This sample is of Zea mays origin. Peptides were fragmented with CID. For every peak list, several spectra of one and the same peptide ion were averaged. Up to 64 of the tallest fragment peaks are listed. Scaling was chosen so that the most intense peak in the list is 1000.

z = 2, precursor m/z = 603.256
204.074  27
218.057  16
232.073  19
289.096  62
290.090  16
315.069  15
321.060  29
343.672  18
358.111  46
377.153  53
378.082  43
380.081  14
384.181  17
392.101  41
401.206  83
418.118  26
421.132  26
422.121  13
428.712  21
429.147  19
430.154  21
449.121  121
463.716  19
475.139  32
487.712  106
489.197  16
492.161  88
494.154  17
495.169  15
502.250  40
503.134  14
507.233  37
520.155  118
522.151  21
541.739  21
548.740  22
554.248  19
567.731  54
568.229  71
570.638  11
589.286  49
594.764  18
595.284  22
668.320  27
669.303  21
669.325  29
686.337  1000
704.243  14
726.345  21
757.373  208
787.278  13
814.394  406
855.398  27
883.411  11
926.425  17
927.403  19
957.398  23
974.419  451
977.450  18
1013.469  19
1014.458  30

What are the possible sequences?
AC(+57.02)C(+57.02)GAPSTPER
Probability: 99%

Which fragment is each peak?
y3 401.206
y4 502.250
y5 589.286
y6 686.337
y6^2 343.672
y7 757.373
y8 814.394
y9 974.419
y9^2 487.712
y10^2 567.731
b2 232.073
b3 392.101
b4 449.121
b5 520.155
b7 704.243
y3-NH3 384.181
y6-H2O 668.320
y6-NH3 669.303
y9-NH3 957.398
b8-H2O 787.278
a2 204.074
a4 421.132
a5 492.161
int C(+57.02)G 218.057
int C(+57.02)GA 289.096
int C(+57.02)C(+57.02) 321.060
int C(+57.02)C(+57.02)G 378.082
y10^2 iso1 568.229

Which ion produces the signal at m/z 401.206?
Ion: y3. m/z: 401.206. Corresponds to the last 3 residues (PER), charge 1+.

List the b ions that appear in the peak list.
b2, b3, b4, b5 and b7.